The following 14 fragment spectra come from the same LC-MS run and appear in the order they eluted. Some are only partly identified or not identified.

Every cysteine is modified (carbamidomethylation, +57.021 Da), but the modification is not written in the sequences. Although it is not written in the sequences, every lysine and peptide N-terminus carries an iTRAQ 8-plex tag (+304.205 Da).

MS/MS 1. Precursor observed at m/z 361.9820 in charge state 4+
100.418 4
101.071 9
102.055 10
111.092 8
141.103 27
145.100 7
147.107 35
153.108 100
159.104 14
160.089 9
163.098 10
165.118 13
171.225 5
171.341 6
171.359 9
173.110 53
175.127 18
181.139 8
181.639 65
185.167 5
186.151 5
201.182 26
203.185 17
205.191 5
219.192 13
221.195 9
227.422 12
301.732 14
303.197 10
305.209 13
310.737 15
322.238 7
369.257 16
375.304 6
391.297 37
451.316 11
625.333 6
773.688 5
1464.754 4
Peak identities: nothing assigned
Peptide call: no peptide assigned

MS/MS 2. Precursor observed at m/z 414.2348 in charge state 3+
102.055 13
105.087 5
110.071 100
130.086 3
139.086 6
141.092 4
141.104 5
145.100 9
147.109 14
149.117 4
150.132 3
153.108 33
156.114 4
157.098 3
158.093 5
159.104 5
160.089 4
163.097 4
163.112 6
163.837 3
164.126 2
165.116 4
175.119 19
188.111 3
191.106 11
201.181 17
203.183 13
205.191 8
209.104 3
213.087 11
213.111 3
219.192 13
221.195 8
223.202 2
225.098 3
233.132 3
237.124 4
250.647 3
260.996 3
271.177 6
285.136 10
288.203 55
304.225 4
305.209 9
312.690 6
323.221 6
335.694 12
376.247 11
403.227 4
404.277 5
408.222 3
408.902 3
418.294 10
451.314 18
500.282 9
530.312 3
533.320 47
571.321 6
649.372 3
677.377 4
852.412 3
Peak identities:
175.119  y1 +R
288.203  y2 +L
403.227  y3 +D
500.282  y4 +P
250.647  y4 2+
571.321  y5 +A
418.294  b1 +L
533.320  b2 +D
335.694  b3 2+ +H
158.093  y1-NH3
271.177  y2-NH3
209.104  int. HA
213.087  int. PD
110.071  H immonium
Peptide call: LDHAPDLR (0.95)
Monoisotopic mass: 1239.6878 Da | Intensity explained: 48%

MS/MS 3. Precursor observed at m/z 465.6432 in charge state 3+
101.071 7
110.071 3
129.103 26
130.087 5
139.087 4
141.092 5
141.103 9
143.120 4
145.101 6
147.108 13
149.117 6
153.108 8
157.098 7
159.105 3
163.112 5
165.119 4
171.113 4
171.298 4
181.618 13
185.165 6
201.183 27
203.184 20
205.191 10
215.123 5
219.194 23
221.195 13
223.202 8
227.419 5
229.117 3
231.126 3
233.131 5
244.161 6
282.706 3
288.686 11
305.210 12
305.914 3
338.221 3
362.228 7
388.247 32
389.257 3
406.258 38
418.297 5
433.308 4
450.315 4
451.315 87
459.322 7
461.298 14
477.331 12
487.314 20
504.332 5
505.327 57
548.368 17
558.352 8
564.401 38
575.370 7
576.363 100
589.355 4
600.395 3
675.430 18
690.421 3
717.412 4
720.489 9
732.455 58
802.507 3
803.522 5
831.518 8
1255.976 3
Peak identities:
451.315  y1 +K
564.401  y2 +L
282.706  y2 2+
720.489  y4 +GV
389.257  y5 2+ +G
505.327  b2 +SI
675.430  b4 +LG
732.455  b5 +G
831.518  b6 +V
433.308  y1-H2O
487.314  b2-H2O
600.395  b3-H2O
477.331  a2
803.522  a6
305.210  tag ion
Peptide call: SILGGVLK (0.75); else TVNLVLK (0.15)

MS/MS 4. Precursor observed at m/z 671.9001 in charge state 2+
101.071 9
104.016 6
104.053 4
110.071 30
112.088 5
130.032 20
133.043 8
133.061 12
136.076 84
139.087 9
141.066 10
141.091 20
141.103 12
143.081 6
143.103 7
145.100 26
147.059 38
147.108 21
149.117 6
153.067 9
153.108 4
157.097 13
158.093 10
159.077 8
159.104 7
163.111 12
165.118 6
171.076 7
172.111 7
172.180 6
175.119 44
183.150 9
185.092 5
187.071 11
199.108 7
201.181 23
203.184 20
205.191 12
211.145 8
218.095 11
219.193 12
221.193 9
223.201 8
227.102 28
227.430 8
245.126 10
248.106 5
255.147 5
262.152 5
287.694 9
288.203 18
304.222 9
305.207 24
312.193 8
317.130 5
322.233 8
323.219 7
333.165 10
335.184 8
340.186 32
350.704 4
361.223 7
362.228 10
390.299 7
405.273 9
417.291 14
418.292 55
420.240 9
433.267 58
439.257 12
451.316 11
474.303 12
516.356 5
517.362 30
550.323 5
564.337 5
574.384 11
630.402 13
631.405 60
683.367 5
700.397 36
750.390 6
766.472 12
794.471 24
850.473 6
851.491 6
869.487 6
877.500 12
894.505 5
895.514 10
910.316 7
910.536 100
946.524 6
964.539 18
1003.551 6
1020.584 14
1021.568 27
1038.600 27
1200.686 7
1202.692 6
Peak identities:
175.119  y1 +R
262.152  y2 +S
361.223  y3 +V
474.303  y4 +I
700.397  y6 +PE
350.704  y6 2+
910.536  y8 +PL
433.267  b1 +Q
869.487  b5
158.093  y1-NH3
245.126  y2-NH3
683.367  y6-NH3
851.491  b5-H2O
405.273  a1
340.186  int. LPE
439.257  int. PEIV
550.323  int. PLPEI
101.071  Q immonium
112.088  R-NH3 immonium
Peptide call: QPLPEIVSR (0.80)

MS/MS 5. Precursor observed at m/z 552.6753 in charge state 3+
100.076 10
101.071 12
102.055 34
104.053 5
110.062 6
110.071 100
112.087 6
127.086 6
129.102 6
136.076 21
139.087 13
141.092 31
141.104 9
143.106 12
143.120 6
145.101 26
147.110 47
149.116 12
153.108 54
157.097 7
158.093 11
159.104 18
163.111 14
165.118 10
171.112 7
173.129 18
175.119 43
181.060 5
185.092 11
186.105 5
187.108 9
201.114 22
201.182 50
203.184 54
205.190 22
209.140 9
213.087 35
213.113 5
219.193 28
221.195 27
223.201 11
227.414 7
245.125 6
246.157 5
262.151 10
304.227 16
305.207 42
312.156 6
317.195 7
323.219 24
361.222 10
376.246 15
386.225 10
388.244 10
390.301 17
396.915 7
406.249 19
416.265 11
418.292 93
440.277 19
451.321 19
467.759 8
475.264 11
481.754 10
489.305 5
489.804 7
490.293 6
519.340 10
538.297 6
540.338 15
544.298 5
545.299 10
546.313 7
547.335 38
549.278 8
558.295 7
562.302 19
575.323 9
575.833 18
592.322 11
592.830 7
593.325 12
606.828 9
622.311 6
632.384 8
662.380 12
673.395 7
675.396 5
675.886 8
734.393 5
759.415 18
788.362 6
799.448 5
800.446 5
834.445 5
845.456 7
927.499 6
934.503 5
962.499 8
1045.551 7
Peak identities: nothing assigned
Peptide call: no confident match

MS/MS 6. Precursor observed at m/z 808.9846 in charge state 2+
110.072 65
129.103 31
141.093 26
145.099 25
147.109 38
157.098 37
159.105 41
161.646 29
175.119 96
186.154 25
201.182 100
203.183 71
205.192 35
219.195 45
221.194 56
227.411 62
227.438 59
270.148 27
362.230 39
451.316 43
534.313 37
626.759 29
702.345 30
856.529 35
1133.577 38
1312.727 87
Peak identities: nothing assigned
Peptide call: no confident match

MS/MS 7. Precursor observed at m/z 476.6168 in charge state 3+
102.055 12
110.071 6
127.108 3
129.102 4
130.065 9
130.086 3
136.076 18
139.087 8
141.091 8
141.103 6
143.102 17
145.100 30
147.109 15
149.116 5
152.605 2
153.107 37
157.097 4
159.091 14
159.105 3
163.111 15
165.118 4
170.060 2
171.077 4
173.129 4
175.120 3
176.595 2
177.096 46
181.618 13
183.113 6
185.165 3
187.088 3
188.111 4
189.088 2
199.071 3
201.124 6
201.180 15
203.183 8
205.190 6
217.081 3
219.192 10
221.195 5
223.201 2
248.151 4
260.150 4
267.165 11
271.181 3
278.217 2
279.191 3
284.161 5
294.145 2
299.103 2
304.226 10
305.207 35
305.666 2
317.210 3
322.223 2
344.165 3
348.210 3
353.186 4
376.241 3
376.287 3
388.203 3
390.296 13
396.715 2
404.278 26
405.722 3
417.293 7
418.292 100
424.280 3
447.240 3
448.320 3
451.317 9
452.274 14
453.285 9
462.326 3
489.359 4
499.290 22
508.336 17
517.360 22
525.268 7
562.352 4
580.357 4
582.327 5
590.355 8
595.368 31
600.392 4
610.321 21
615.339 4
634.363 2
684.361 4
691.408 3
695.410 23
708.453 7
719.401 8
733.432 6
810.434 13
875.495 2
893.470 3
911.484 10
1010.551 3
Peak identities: nothing assigned
Peptide call: not identified

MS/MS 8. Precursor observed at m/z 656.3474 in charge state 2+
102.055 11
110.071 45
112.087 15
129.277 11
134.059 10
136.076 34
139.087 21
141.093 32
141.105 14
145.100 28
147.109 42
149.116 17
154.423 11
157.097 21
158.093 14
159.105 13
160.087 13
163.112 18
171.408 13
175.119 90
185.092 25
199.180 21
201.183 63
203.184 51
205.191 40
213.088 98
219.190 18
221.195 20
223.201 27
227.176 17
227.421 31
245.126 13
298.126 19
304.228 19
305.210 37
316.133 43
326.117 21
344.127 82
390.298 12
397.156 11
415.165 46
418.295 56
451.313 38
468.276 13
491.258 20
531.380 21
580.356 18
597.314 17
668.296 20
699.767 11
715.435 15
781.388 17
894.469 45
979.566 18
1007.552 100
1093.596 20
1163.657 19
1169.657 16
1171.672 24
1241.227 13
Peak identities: nothing assigned
Peptide call: not identified

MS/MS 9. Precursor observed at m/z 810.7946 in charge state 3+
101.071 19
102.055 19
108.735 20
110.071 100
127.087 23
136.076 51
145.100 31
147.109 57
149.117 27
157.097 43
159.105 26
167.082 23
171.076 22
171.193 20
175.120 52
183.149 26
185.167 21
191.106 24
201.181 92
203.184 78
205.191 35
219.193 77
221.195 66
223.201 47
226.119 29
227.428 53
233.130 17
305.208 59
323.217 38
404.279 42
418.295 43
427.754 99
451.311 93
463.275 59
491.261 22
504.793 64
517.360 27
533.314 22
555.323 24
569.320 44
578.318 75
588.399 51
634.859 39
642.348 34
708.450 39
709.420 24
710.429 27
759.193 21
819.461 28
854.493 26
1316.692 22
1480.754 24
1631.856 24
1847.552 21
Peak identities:
451.311  y1 +K
708.450  y4 +GSL
404.279  b1 +V
517.360  b2 +L
588.399  b3 +A
854.493  b5 +HE
427.754  b5 2+
463.275  b6 2+ +A
578.318  b8 2+ +TE
634.859  b9 2+ +L
504.793  b7-H2O 2+
569.320  b8-H2O 2+
101.071  Q immonium
102.055  E immonium
110.071  H immonium
305.208  tag ion
Peptide call: VLAHEATELATGPQGSLK (0.95)
Monoisotopic mass: 2429.3739 Da | Intensity explained: 39% | Organism: Capra hircus

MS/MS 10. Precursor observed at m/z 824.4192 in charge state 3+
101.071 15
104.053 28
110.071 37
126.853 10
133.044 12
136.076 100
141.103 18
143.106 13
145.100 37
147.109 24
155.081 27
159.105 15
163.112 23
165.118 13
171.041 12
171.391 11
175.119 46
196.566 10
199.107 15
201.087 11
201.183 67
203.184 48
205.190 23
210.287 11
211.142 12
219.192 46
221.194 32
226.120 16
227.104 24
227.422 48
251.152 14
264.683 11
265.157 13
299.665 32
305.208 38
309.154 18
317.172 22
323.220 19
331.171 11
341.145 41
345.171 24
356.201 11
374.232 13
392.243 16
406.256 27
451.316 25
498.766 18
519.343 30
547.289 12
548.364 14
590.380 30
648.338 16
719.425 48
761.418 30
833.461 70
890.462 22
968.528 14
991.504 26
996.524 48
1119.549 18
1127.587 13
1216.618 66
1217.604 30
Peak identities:
175.119  y1 +R
547.289  y5
648.338  y6 +T
761.418  y7 +I
890.462  y8 +E
991.504  y9 +T
1119.549  y11 +GA
1216.618  y12 +P
406.256  b1 +T
519.343  b2 +L
590.380  b3 +A
719.425  b4 +E
833.461  b5 +N
996.524  b6 +Y
1127.587  b7 +M
226.120  int. PGA
101.071  Q immonium
104.053  M immonium
136.076  Y immonium
Peptide call: TLAENYMQPGATEITASVDR (0.99)
Monoisotopic mass: 2470.2317 Da | Intensity explained: 40% | Organism: Capra hircus

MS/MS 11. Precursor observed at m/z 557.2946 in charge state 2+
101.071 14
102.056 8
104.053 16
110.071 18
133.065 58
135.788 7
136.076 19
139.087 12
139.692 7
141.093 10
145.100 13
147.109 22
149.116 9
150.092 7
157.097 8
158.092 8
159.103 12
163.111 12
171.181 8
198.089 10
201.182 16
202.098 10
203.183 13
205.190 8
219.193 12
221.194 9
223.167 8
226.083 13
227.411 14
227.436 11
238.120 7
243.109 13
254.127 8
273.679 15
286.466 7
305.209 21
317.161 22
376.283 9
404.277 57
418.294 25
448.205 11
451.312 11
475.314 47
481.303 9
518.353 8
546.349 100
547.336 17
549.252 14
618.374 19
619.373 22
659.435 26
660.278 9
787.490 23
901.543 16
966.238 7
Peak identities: nothing assigned
Peptide call: none found

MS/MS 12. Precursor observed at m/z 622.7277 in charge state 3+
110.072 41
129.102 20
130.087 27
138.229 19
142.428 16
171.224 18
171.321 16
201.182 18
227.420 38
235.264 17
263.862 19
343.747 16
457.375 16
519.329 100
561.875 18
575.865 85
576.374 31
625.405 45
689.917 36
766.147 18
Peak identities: nothing assigned
Peptide call: none found

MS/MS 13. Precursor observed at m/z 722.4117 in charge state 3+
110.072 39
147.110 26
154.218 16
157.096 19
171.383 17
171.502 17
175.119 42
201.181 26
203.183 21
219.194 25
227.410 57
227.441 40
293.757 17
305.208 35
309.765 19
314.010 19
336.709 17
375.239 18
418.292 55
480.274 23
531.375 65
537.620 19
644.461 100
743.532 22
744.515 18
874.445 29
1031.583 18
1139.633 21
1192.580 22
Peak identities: nothing assigned
Peptide call: unknown

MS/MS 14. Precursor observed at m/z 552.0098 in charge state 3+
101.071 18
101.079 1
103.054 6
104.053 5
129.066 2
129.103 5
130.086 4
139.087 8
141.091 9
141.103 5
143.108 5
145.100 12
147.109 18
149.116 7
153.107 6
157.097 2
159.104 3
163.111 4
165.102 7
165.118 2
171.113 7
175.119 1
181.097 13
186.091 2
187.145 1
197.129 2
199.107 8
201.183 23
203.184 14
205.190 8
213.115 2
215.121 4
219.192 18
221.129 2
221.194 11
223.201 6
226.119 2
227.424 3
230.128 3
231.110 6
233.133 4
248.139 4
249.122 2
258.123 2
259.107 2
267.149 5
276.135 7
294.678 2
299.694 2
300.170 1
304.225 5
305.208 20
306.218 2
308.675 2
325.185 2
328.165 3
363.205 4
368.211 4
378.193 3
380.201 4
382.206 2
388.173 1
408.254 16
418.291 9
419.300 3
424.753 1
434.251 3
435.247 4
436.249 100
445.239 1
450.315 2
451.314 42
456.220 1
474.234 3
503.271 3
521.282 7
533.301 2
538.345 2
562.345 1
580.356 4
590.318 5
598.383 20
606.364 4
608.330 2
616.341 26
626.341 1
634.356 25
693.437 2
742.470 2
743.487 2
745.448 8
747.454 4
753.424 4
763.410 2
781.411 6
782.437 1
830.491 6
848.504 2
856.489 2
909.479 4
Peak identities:
451.314  y1 +K
580.356  y2 +E
693.437  y3 +I
434.251  b1 +E
521.282  b2 +S
747.454  b4 +LI
848.504  b5 +T
562.345  y2-H2O
503.271  b2-H2O
830.491  b5-H2O
606.364  a3
305.208  tag ion
Peptide call: ESLITLIEK (0.90)
Monoisotopic mass: 1653.0174 Da | Intensity explained: 15%

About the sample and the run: Sample origin: Capra hircus. Conditions of this sample: strain: Anhui white goat; material: ovary; itraq mix: prepubertal and pubertal ovaries. Cleaved with trypsin. Data were collected on Q Exactive HF.